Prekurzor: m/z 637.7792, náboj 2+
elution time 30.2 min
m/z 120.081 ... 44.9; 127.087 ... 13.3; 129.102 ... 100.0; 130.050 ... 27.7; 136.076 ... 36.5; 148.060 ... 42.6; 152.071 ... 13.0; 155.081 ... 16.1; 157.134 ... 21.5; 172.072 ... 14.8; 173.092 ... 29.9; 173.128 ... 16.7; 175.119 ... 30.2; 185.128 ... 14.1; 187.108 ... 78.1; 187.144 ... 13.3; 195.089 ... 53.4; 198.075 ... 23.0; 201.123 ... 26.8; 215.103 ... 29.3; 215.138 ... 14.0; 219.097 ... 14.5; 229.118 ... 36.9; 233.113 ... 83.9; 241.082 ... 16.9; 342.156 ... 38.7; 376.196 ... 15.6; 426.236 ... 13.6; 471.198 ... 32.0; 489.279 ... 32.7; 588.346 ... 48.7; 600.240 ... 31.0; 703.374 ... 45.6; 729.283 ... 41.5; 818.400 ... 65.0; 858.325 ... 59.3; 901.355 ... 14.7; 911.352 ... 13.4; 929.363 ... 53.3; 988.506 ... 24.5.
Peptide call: GHFEEEEAIDV
Estimated confidence: almost certain, 99%
Monoisotopic mass: 1273.5463 Da
Precursor mass error: -1.9 ppm
Share of listed intensity explained: 36%
Backbone bonds with an ion: 8 of 10
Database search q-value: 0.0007
Specificity: one end was not made by the enzyme
Fragment assignments: 120.081 is F immonium, 195.089 is b2, 215.103 is y2-H2O, 233.113 is y2, 342.156 is b3, 471.198 is b4, 600.240 is b5, 729.283 is b6, 858.325 is b7, 911.352 is b8-H2O, 929.363 is b8

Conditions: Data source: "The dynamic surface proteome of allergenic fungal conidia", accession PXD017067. Sample conditions: organism: Alternaria alternata; material: resting conidia. Proteins were digested with trypsin. Acquisition instrument: Q Exactive.